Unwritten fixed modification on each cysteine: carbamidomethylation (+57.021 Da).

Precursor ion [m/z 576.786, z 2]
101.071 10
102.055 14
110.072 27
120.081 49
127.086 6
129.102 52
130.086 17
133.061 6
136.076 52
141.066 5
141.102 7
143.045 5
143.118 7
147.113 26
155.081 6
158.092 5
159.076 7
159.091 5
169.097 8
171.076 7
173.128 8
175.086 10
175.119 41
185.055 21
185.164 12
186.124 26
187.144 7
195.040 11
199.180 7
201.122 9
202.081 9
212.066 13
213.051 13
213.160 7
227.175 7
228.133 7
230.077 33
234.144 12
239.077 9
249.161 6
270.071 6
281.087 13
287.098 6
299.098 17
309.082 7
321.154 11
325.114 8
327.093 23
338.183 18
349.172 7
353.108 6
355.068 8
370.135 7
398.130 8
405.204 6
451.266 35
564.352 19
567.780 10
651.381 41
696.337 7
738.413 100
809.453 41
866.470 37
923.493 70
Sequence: DNGGASSILYR
Reliability: very strong
Mods: none; Explained intensity: 58%; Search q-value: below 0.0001; Order taken from the database: D1-N2
Matched peaks: y1+ 175.119 | y2+ 338.183 | y3+ 451.266 | y4+ 564.352 | y5+ 651.381 | y6+ 738.413 | y7+ 809.453 | y8+ 866.470 | y9+ 923.493 | b2+ 230.077 | b3+ 287.098 | y1-NH3+ 158.092 | y2-NH3+ 321.154 | b2-H2O+ 212.066 | b2-NH3+ 213.051 | b3-NH3+ 270.071 | b4-NH3+ 327.093 | b5-NH3+ 398.130 | a2+ 202.081 | prec-H2O++ 567.780 | int AS-H2O 141.066 | int AS 159.076 | int SI-CO 173.128 | int IL-CO 199.180 | int SI 201.122 | int IL 227.175 | immonium Y 136.076

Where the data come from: Species: Mus musculus. Experimental condition: genotype: wild type; material: lung; extract: integral membrane fraction (carbonate-extracted); time: adult. The protease used was trypsin.